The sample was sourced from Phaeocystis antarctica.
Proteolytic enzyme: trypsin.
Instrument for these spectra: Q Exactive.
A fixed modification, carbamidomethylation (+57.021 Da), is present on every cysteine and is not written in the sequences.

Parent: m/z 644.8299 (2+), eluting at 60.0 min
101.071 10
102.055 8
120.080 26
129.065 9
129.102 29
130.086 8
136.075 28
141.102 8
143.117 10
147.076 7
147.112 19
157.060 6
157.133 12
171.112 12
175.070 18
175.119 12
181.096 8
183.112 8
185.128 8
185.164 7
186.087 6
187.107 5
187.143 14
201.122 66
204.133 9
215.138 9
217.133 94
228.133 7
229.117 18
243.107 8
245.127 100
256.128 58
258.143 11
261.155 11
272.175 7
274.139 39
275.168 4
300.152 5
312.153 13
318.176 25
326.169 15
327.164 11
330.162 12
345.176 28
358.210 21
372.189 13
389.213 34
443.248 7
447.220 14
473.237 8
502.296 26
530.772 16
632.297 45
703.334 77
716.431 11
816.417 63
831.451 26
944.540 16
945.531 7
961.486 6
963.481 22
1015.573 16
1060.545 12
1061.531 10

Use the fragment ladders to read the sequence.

Taking the precursor at m/z 644.8299 with its charge of 2+, we get a neutral mass of 1287.645 Da.

The y ions, taken from the C-terminus, build up from water plus a proton (19.018):
y1 147.112: +128.094 = K
y2 204.133: +57.021 = G
y3 261.155: +57.022 = G
y4 318.176: +57.021 = G
y5 447.220: +129.044 = E
y7 632.297: +185.077 = a gap that could be A + N, or G + Q
y8 703.334: +71.037 = A
y9 816.417: +113.083 = L/I
y10 963.481: +147.064 = F
y11 1060.545: +97.064 = P
Gap between the last y ion and the whole peptide (MH+): 228.11 = a gap that could be D + L/I, or E + V, or M + P

b ladder (N-terminus first), start = proton (1.007):
b2 229.117: +228.110 = a gap that could be D + L/I, or E + V, or M + P
b3 326.169: +97.052 = P
b4 473.237: +147.068 = F

What the steps support is [gap 228.110]PFLA[gap 185.077]EGGGK; they leave the rest open. Each L may be isoleucine.

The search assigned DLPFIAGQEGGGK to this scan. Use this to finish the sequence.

The gap of 228.110 is DL, calculated 228.111.
The gap of 185.077 is GQ, calculated 185.080.
Total: 1287.646 Da calculated, 1287.645 Da from the precursor.

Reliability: secure, 99%
Annotated peaks: 101.071 -> imm Q; 102.055 -> imm E; 120.080 -> imm F; 129.102 -> y(1)-H2O; 130.086 -> y(1)-NH3; 147.112 -> y(1); 187.107 -> y(2)-NH3; 201.122 -> a(2); 204.133 -> y(2); 229.117 -> b(2); 261.155 -> y(3); 318.176 -> y(4); 326.169 -> b(3); 358.210 -> internal LPF; 447.220 -> y(5); 473.237 -> b(4); 530.772 -> y(11)^2; 632.297 -> y(7); 703.334 -> y(8); 816.417 -> y(9); 963.481 -> y(10); 1060.545 -> y(11)
Probably co-isolated: SSVAIDTIINQK (2+, m/z 644.86): 175.070 -> b(2); 274.139 -> b(3); 275.168 -> y(2); 345.176 -> b(4); 389.213 -> y(3); 502.296 -> y(4); 716.431 -> y(6); 831.451 -> y(7); 944.540 -> y(8); 1015.573 -> y(9)